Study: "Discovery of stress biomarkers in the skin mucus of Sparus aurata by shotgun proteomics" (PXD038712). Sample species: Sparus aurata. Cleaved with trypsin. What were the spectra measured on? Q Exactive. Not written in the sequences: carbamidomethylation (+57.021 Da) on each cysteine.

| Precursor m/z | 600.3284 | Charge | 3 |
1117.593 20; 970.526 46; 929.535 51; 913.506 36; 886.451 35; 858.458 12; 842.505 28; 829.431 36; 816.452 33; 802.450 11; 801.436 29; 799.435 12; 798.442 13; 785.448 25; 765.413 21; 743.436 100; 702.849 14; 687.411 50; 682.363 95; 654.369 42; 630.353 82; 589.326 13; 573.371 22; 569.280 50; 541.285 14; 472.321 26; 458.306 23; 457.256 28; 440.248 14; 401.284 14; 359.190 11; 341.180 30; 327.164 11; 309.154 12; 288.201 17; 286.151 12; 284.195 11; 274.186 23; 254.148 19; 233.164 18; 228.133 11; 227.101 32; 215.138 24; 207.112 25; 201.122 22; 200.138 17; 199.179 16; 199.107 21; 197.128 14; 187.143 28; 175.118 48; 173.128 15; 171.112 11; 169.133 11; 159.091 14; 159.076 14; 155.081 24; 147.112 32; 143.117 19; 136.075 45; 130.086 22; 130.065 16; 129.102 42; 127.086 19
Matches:
  REPWLFGPENTALIR | 90%
Molecular formula: C83H127N23O22 | Error: +6.0 ppm | Bonds covered: 12 of 14 | From protein: Neutral alpha-glucosidase AB (GANAB, A0A671WPC5)
Labelled peaks: 159.091: imm W; 175.118: y(1); 286.151: b(2); 288.201: y(2); 401.284: y(3); 457.256: y(8)(2+); 472.321: y(4); 541.285: a(4); 569.280: b(4); 573.371: y(5); 654.369: a(5); 682.363: b(5); 687.411: y(6); 798.442: y(7)-H2O; 801.436: a(6); 816.452: y(7); 829.431: b(6); 858.458: a(7); 886.451: b(7); 913.506: y(8); 970.526: y(9); 1117.593: y(10)